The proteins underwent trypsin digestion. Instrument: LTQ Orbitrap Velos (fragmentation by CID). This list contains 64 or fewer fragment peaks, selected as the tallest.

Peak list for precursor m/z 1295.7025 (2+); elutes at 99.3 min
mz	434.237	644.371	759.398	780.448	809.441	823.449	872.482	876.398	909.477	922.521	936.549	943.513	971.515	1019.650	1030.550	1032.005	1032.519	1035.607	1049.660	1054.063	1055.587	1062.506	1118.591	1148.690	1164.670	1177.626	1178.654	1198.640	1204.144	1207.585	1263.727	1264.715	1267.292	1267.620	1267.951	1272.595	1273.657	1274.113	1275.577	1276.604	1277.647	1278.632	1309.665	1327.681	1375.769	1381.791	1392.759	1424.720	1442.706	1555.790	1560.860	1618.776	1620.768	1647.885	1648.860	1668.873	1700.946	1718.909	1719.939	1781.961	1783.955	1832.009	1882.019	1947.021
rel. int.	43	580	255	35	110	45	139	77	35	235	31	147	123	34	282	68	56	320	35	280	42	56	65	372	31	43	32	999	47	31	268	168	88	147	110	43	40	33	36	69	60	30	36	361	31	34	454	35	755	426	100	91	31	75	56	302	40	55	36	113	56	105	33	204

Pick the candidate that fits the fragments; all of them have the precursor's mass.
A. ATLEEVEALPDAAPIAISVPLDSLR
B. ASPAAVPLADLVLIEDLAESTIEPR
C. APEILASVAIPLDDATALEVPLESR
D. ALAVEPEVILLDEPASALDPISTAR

ALAVEPEVILLDEPASALDPISTAR, labeled D.

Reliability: fairly confident, 95%
Peak labels: y12 at 1198.640, y14 at 1442.706, y6 at 644.371, b13 at 1392.759, y15 at 1555.790, b11 at 1148.690, y13 at 1327.681, b10 at 1035.607, y16 at 1668.873, y10 at 1030.550, y20^2 at 1054.063, b12 at 1263.727, y7 at 759.398, b9 at 922.521, b19 at 1947.021, y9 at 943.513, y8 at 872.482, y17 at 1781.961, b8 at 809.441, b18 at 1832.009, b15 at 1560.860, b16 at 1647.885, y21^2 at 1118.591, b17 at 1718.909, y4 at 434.237, y13-H2O at 1309.665